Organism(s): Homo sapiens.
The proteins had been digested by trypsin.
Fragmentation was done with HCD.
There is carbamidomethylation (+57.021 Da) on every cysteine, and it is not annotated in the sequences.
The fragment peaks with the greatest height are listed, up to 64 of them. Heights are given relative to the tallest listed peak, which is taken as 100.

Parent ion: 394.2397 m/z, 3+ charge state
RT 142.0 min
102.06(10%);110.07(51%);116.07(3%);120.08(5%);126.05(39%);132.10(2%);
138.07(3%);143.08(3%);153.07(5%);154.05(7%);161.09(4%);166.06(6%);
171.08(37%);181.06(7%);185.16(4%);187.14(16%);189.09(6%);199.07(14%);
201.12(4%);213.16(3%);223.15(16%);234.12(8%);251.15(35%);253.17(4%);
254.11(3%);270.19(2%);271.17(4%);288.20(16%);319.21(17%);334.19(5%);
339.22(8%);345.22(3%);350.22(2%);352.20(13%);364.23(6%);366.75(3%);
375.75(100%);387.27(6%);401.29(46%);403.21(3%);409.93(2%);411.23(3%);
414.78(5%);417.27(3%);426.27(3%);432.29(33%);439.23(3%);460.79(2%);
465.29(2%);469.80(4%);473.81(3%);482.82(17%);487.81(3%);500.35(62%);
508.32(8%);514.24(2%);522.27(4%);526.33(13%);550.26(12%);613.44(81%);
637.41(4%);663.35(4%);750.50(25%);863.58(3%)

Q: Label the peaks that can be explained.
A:
102.06	a1
110.07	H immonium
132.10	y1
185.16	internal-LV-CO
189.09	a2
199.07	b2-H2O
213.16	internal-LV
223.15	internal-LH-CO
251.15	internal-LH
270.19	y2-H2O
271.17	y2-NH3
288.20	y2
334.19	internal-TLH-H2O
350.22	internal-HLV
352.20	internal-TLH
364.23	internal-LHL
375.75	y6++
401.29	y3
432.29	y7++
439.23	internal-STLH
473.81	y8-H2O++
482.82	y8++
500.35	y4
526.33	y9++
550.26	b5-H2O
613.44	y5
663.35	b6-H2O
750.50	y6
863.58	y7

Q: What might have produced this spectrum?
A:
* ESTLHLVLRL [99%]